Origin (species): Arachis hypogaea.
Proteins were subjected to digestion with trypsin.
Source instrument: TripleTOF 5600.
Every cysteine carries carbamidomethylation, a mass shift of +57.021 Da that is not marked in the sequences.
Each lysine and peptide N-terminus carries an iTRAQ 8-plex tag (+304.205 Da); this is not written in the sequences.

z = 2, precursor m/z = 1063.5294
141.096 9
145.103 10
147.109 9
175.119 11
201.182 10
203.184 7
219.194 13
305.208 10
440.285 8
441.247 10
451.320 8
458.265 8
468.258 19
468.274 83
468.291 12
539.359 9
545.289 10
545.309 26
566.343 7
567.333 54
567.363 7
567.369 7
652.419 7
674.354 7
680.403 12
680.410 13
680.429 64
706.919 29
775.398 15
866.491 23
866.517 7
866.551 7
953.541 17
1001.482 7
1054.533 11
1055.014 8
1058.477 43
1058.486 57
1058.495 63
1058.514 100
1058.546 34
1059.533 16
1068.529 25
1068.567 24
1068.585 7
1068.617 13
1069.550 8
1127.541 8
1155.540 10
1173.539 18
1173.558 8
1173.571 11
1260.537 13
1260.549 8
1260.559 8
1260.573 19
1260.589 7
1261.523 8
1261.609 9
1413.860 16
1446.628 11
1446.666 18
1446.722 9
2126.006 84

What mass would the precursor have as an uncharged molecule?
2125.044 Da. Working: subtract the proton mass 1.00728 from the m/z, then multiply by 2.

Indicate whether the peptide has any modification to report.
Yes, it is modified: deamidation on N6.

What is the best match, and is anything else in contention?
YVLWSN(+0.98)GPETESPSVR
ID confidence: 0.99

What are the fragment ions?
175.119 [y1+], 458.265 [y4+], 545.309 [y5+], 674.354 [y6+], 775.398 [y7+], 1001.482 [y9+], 1058.514 [y10+], 1173.539 [y11+], 1260.573 [y12+], 1446.666 [y13+], 468.274 [b1+], 567.333 [b2+], 680.429 [b3+], 866.517 [b4+], 953.541 [b5+], 1068.567 [b6+], 441.247 [y4-NH3+], 1155.540 [y11-H2O+], 440.285 [a1+], 539.359 [a2+], 652.419 [a3+], 1054.533 [precursor-H2O++], 1055.014 [precursor-NH3++], 305.208 [whole tag], 1059.533 [y10+ isotope]

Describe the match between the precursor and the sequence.
m/z calculated: 1063.5390. Resulting error: -9.0 ppm.

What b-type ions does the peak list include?
b1, b2, b3, b4, b5 and b6.

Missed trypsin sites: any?
No missed sites.

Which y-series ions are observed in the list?
y1, y4, y5, y6, y7, y9, y10, y11, y12 and y13.